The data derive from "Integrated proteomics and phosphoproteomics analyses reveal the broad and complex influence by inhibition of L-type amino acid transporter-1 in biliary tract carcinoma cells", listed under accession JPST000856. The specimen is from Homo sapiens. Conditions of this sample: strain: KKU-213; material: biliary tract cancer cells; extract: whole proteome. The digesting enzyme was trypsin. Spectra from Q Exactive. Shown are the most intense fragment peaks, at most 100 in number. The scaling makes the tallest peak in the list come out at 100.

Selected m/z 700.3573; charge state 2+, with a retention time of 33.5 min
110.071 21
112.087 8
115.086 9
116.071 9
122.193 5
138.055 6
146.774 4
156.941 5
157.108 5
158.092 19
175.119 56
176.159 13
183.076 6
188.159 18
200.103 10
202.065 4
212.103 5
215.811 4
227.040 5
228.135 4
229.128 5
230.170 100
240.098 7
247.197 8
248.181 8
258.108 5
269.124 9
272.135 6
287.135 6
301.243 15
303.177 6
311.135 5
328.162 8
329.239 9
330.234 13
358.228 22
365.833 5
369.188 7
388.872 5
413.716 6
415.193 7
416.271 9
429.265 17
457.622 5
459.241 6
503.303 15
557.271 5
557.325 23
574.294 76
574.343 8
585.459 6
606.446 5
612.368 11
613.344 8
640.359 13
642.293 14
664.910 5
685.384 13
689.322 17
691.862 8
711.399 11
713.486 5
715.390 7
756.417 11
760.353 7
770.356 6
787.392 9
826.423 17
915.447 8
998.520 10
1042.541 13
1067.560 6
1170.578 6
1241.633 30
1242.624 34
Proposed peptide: (+229.16)-VSSHAN(+0.98)AAQER
Confidence: 0.99
Alternative assignments: none found
PTMs: a TMT 6/10/11-plex tag on the N-terminus and deamidation on N6
Chemical formula: C54[13C]4H95N18[15N]O21
Monoisotopic mass: 1398.7054 Da
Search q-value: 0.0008
Source protein: Caveolae-associated protein 3 (CAVIN3, Q969G5)
Position in protein: 88-98
Protein's organism: Homo sapiens
Order not shown by the fragments: A7-E10
Assigned peaks: {"cleaved tag": 230.170, "y5": 574.294, "y1": 175.119, "H immonium": 110.071, "y1-17": 158.092, "y6": 689.322, "b6": 826.423, "b3": 503.303, "a1": 301.243, "b4": 640.359, "a4": 612.368, "b5": 711.399, "b1": 329.239, "b2": 416.271, "R-17 immonium": 112.087, "y3-17": 415.193, "y7": 760.353, "y2-17": 287.135, "b6^2": 413.716, "y5-17": 557.271, "y1-18": 157.108, "internal AN(+0.98)A": 258.108}